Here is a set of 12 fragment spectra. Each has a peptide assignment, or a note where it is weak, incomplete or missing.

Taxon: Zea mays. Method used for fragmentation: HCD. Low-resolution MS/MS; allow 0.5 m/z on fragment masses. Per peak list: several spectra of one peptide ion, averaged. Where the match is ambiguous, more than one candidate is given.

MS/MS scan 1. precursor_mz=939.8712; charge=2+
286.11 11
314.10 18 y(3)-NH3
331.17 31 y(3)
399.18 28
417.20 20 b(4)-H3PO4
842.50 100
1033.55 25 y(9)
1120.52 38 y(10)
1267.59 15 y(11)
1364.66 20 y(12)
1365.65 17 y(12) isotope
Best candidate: LM[Oxidation]SS[Phospho]PFSDDVDEESPK
Estimated confidence: uncertain
Lower-ranked matches: LM[Oxidation]S[Phospho]SPFSDDVDEESPK (outside chance)
These differ only in where the modification sits.

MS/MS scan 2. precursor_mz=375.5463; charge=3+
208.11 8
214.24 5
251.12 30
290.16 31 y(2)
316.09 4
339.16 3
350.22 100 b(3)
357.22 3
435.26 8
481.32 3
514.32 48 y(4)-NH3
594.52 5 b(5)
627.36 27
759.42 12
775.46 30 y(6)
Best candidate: LVHLMQLDR
Estimated confidence: probable
Lower-ranked matches: -

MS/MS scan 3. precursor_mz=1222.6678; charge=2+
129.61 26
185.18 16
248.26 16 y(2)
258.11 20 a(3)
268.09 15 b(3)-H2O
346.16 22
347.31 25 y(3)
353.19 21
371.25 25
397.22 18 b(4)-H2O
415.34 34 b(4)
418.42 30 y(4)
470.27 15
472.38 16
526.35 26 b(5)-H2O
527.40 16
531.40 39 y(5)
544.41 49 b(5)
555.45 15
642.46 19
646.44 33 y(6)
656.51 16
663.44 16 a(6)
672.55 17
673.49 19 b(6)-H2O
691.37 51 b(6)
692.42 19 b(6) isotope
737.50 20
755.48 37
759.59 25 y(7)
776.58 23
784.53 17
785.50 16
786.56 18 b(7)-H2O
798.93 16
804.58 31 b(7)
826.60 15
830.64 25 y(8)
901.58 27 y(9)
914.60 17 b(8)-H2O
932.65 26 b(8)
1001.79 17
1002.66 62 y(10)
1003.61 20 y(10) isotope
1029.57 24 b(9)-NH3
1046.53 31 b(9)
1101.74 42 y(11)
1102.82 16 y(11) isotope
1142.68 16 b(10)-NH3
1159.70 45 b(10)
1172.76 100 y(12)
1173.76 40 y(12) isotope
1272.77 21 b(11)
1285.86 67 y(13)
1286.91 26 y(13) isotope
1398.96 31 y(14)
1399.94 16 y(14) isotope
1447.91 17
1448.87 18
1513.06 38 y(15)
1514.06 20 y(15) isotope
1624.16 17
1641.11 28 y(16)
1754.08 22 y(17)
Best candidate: PTSEEFLQNLIAVTAALDLAVTK
Estimated confidence: secure
Lower-ranked matches: -

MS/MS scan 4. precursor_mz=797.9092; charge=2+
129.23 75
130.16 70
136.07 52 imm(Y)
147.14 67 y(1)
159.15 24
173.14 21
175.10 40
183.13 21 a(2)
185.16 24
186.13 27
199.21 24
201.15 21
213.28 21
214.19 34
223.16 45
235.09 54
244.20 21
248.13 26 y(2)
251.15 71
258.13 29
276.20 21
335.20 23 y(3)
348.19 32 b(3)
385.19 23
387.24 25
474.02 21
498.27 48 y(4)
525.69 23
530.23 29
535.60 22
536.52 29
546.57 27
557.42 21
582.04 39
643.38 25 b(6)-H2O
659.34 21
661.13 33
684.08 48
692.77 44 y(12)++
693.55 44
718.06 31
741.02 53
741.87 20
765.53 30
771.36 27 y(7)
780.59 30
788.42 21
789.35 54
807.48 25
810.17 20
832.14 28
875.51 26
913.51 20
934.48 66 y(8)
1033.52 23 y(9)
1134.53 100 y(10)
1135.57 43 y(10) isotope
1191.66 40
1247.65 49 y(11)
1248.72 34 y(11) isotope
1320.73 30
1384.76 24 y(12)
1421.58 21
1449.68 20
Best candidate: LPHLTVYGTDYSTK
Estimated confidence: secure
Lower-ranked matches: -

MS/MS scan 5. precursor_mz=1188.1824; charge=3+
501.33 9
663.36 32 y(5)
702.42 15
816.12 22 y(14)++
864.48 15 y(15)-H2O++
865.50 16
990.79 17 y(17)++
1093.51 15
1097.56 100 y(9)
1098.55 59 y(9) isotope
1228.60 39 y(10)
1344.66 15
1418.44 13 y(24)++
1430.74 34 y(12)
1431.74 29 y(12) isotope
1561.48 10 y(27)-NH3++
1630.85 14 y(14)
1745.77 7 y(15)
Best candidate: LLTPTSDDGEYVEYSFDSLSDMPHTVEDEDR
Estimated confidence: probable
Lower-ranked matches: -

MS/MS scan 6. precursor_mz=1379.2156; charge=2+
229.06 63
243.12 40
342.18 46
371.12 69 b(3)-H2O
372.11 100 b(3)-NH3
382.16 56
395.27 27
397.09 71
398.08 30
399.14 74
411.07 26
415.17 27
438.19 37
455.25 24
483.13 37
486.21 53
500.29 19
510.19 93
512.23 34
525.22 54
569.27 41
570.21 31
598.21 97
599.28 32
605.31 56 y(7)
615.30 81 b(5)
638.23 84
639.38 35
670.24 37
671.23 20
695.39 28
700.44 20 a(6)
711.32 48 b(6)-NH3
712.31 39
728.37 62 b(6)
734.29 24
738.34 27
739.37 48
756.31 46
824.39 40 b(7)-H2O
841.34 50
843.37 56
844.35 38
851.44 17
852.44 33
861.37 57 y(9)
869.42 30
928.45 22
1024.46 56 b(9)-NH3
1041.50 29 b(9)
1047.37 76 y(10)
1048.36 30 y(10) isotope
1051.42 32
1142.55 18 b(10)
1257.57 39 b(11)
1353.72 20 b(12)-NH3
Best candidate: QM[Oxidation]IILLNQATDIINLWQQGGGNLST
Estimated confidence: probable
Lower-ranked matches: -

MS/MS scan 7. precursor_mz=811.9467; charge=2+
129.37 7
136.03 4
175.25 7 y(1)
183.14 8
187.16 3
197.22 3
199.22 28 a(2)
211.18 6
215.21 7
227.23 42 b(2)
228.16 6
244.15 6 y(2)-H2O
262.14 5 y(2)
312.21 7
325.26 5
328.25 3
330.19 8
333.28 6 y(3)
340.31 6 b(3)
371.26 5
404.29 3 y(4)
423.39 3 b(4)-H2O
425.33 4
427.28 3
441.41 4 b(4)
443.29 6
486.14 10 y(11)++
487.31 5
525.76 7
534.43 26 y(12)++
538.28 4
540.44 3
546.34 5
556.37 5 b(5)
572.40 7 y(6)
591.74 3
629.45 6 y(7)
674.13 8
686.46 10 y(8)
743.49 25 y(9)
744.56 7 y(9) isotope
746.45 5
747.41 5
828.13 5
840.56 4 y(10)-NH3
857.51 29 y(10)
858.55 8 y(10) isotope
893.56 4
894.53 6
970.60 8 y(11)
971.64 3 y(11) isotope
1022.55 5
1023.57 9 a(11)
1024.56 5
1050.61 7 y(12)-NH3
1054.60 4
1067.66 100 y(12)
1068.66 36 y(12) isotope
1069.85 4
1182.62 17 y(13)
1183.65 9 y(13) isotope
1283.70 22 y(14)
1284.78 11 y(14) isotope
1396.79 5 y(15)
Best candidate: LLITDPLNGGGPAAASR
Estimated confidence: secure
Lower-ranked matches: -

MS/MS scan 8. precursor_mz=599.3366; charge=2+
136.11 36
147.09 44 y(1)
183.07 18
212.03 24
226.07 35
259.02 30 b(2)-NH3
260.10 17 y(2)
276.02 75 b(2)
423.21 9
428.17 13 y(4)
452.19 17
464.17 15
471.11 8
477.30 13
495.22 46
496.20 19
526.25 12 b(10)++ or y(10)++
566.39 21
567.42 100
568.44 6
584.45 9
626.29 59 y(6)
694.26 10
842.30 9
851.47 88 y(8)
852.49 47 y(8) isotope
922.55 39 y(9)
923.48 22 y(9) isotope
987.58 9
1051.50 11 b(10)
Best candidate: M[Oxidation]QAPKPTAPLK
Estimated confidence: secure
Lower-ranked matches: -

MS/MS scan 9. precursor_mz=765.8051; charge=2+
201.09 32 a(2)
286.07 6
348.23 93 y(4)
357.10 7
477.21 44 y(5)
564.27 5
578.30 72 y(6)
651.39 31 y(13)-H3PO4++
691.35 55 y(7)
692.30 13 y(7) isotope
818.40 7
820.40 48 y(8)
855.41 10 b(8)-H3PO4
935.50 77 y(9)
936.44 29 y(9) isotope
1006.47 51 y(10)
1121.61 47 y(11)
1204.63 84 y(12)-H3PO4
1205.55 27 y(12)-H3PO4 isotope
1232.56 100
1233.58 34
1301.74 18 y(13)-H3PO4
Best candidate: MPT[Phospho]DADELTESGGK
Estimated confidence: secure
Lower-ranked matches: -

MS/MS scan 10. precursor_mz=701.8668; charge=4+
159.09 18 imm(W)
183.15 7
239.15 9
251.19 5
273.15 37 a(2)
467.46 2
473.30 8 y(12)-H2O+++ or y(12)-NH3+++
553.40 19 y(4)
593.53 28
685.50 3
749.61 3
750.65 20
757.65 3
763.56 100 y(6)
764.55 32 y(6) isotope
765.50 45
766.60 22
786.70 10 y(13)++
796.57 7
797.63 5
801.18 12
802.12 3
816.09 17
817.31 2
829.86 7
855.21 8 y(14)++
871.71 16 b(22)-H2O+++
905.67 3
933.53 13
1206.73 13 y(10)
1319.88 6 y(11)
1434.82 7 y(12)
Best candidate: NWPPFMPIIHHDISNEIPIHLQR
Estimated confidence: probable
Lower-ranked matches: -

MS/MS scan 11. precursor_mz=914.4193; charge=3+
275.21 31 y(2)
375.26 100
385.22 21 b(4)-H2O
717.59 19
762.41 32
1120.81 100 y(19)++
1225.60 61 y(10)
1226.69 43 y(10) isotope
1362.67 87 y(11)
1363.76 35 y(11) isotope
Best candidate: MDGVVVFTDDSNVHSMELFDEVQK
Estimated confidence: uncertain
Lower-ranked matches: -

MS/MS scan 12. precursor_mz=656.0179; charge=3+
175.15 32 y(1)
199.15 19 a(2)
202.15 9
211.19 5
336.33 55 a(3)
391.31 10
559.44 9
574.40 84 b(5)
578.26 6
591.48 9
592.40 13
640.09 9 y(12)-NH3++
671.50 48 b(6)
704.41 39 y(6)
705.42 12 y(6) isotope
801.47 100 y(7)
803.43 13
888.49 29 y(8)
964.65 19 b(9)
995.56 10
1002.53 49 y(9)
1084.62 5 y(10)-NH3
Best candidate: LIHPLPPPVNSPESSPER
Estimated confidence: probable
Lower-ranked matches: -